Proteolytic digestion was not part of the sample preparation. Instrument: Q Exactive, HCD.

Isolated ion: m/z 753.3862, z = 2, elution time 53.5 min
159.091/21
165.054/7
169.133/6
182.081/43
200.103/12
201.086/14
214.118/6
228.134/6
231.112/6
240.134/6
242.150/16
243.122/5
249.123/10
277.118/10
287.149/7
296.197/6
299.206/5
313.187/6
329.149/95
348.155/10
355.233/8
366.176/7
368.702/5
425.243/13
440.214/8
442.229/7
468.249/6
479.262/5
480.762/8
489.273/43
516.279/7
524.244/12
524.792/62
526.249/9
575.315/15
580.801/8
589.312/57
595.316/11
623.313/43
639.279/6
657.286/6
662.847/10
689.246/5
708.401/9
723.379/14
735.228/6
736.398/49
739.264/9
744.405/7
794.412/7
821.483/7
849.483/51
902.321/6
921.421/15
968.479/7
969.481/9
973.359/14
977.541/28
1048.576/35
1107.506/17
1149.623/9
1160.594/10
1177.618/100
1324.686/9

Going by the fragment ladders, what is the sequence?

Converting the precursor at m/z 753.3862 (2+) to neutral mass gives 1504.758 Da.

Reading the y ions from the C-terminus, with water plus a proton (19.018) as the start:
y1 182.081: +163.063 = Y
y2 329.149: +147.068 = F
y? 657.286: +328.137 = a gap, left open
Spacing between the final y ion and MH+: 848.48 = a gap, left open

Reading the b ions from the N-terminus, with a proton (1.007) as the start:
b? 524.244: +523.237 = a gap, left open
b? 623.313: +99.069 = V
b? 736.398: +113.085 = L/I
b? 849.483: +113.085 = L/I
b? 977.541: +128.058 = Q
b? 1048.576: +71.035 = A
b? 1177.618: +129.042 = E
b? 1324.686: +147.068 = F
Remainder from the last b ion to MH+ minus water: 163.07 = Y

What the steps support is (523.237 Da)VLLQAEFY; they leave the rest open. I and L are not distinguished.

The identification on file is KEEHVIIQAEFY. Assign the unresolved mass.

523.237 Da is KEEH, whose residues add up to 523.239.
The peptide's calculated mass is 1504.756 Da.

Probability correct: 99%
Peaks accounted for:
y1	182.081
y2	329.149
y5	657.286
b4	524.244
b5	623.313
b6	736.398
b6(2+)	368.702
b7	849.483
b7(2+)	425.243
b8	977.541
b8(2+)	489.273
b9	1048.576
b9(2+)	524.792
b10	1177.618
b10(2+)	589.312
b11	1324.686
b11(2+)	662.847
y5-H2O	639.279
b2-H2O	240.134
b8-NH3(2+)	480.762
b9-NH3(2+)	516.279
b10-NH3	1160.594
b10-NH3(2+)	580.801
a5	595.316
a6	708.401
a7	821.483
a10	1149.623
internal-QA	200.103
internal-AE	201.086
internal-IQ	242.150
internal-EF-CO	249.123
internal-EF	277.118
internal-IQA	313.187
internal-AEF	348.155
internal-IIQ	355.233
internal-EHV	366.176
internal-IQAE	442.229
internal-EHVI	479.262